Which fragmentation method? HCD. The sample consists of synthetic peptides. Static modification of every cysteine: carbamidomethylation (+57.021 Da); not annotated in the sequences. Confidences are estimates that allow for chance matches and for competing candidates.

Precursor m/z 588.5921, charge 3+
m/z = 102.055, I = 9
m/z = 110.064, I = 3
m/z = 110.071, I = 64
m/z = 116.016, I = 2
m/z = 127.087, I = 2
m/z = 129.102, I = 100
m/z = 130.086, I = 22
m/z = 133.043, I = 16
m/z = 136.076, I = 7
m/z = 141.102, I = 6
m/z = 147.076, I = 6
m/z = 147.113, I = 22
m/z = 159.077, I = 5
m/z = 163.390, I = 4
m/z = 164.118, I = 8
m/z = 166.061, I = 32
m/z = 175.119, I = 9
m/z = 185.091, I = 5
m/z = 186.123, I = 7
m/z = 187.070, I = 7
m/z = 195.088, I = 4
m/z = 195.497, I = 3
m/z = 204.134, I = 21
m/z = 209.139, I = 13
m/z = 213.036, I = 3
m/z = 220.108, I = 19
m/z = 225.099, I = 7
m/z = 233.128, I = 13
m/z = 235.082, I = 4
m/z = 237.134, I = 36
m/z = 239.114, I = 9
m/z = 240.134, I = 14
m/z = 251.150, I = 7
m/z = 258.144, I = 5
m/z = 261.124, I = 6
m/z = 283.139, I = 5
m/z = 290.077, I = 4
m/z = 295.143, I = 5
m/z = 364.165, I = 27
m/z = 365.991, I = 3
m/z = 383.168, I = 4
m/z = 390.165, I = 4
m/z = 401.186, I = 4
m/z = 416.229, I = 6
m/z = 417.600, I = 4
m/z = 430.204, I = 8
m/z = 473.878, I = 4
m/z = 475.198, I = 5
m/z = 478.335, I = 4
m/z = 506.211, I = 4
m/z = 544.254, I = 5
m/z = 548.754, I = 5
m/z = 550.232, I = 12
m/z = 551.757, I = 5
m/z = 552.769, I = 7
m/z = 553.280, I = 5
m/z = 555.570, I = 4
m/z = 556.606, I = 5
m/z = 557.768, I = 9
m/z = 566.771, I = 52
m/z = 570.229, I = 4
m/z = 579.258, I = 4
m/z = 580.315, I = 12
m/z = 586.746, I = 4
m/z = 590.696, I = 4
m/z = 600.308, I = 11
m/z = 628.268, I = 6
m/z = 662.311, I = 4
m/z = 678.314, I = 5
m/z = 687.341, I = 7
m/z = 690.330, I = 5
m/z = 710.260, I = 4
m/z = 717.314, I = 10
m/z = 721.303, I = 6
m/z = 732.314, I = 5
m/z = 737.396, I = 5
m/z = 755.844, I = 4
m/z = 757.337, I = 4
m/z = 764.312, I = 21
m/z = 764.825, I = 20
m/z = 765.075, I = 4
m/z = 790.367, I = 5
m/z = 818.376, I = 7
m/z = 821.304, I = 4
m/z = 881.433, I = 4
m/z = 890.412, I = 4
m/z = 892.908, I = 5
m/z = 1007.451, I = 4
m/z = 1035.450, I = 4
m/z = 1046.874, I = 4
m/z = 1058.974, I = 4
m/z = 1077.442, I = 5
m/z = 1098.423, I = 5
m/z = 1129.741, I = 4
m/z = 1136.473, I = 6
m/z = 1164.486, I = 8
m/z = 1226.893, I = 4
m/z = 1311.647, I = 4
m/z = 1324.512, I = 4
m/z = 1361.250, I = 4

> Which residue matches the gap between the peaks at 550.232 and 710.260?
The difference is 160.028, which corresponds to cysteine (C) with carbamidomethylation, residue mass 160.031.

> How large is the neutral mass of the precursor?
Neutral mass: 1762.754 Da; formula: (m/z − 1.00728) × 3.

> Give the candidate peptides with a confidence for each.
VHSGERPYQCGECGK [99%]

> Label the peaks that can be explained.
102.055: Imm-E, 110.064: b2-H2O 2+, 110.071: Imm-H, 129.102: y1-H2O, 130.086: y1-NH3, 133.043: Imm-C(cam), 136.076: Imm-Y, 147.113: y1, 186.123: y2-H2O, 204.134: y2, 209.139: a2, 237.134: b2, 364.165: y3, 430.204: int(SGER), 475.198: y4-H2O, 550.232: y5, 555.570: y14 3+, 710.260: y6, 764.312: y13 2+, 1098.423: y9